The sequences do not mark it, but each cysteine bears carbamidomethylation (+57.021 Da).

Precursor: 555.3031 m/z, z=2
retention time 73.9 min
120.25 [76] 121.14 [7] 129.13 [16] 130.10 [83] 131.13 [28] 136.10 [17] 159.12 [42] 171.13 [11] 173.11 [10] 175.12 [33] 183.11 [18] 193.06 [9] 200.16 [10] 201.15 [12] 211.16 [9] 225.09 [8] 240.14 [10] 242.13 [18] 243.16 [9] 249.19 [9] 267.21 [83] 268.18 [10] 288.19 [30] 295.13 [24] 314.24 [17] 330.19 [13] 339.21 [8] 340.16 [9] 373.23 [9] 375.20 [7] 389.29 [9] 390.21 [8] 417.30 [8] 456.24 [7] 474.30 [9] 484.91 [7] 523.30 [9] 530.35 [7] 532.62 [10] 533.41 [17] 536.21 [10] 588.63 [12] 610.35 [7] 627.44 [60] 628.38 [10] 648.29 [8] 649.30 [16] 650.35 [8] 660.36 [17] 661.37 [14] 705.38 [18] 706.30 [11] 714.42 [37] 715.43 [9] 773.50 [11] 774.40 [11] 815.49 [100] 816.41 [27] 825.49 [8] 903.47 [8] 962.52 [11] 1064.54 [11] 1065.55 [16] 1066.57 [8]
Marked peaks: y1 (175.12), a2 (267.21), y2 (288.19), b2 (295.13), y5(2+) (314.24), y3 (417.30), y4 (530.35), y5-NH3 (610.35), y5 (627.44), y5 isotope (628.38), y6 (714.42), y6 isotope (715.43), y7 (815.49), y7 isotope (816.41), y8 (962.52)
Candidate sequences:
  FFTSPIELR	99%
PTMs: none | Precursor mass error: -0.0 ppm | Explained intensity: 39% | Cleavages seen: 8 of 8 | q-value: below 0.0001 | Neutral mass: 1108.592 Da | Residues the ladder does not order: none

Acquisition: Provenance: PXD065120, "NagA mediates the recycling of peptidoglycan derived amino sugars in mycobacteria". Sample from Mycolicibacterium smegmatis. Recorded for this sample: material: whole cells; medium: Middlebrook 7H9; time: mid-exponential phase (OD600 0.8); genotype: nagA deletion mutant. Digestion was done with trypsin. These spectra were measured on Orbitrap Fusion. The fragment scans are low resolution (about ±0.5 m/z).